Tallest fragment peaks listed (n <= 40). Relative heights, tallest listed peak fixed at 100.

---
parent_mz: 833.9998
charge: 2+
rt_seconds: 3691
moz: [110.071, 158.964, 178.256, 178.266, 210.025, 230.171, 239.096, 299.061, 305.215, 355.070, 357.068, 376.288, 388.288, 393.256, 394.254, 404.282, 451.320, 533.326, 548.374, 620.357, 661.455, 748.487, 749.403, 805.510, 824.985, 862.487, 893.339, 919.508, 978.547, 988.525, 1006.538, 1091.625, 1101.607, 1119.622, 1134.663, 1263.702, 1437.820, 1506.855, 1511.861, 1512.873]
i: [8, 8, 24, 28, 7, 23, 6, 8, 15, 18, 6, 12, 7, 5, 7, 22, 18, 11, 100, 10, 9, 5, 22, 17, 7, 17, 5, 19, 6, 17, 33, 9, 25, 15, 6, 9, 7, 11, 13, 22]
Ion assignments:
y1 +K[TMTpro]: 451.320
y2 +P: 548.374
y3 +L: 661.455
y4 +S: 748.487
y5 +G: 805.510
y8 +SEL: 1134.663
y9 +E: 1263.702
b1 +[TMTpro]-V: 404.282
b2 +E: 533.326
b3 +S: 620.357
b4 +E: 749.403
b5 +L: 862.487
b6 +G: 919.508
b7 +S: 1006.538
b8 +L: 1119.622
y5-H2O++: 394.254
b7-H2O: 988.525
b8-H2O: 1101.607
a1: 376.288
a7: 978.547
a8: 1091.625
parent-H2O++: 824.985
whole tag: 305.215
Peptide matches:
- [TMTpro]-VESELGSLPK[TMTpro], near certain
Calculated monoisotopic mass: 1665.9798 Da; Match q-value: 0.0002; Taxon: Mus musculus; Order not shown by the fragments: none

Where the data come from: Sample source (organism): Mus musculus. Experimental condition: material: heart. Cleaved with trypsin. Data were collected with HCD fragmentation on Orbitrap Fusion Lumos.